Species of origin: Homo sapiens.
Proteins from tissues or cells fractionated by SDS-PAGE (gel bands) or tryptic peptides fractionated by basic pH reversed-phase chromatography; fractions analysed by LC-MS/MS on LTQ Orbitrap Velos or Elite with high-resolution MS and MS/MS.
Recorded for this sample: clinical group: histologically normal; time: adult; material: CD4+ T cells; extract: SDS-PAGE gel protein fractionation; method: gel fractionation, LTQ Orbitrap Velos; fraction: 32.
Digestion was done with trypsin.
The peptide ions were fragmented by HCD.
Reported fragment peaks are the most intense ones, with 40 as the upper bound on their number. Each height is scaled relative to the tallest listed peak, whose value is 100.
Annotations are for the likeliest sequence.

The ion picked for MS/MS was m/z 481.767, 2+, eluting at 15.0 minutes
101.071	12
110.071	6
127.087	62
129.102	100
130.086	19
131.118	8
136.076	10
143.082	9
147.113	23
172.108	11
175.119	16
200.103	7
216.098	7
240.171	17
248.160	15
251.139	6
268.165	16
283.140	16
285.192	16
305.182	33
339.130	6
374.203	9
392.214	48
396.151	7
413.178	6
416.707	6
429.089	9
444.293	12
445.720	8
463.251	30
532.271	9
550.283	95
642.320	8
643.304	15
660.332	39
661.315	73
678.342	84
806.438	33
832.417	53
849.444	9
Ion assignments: a1 = 129.102 | y6 = 550.283 | y7 = 678.342 | y7-NH3 = 661.315 | y4 = 392.214 | y7-H2O = 660.332 | y3 = 305.182 | y8 = 806.438 | y5 = 463.251 | y1 = 147.113 | y1-NH3 = 130.086 | b2 = 285.192 | b2-NH3 = 268.165 | y2 = 248.160 | Imm-Q = 101.071 | y6-H2O = 532.271 | y4-H2O = 374.203 | int(QS) = 216.098
ID: [+43.0058]-IKQSASGTK
Estimated confidence: 0.99
Modifications: carbamylation on the N-terminus
Molecular formula: C39H71N13O15
Theoretical neutral mass: 961.5193 Da
Intensity explained: 68%
Bond coverage: 8 of 8
Measured neutral mass: 961.519 Da
Residues the ladder does not order: none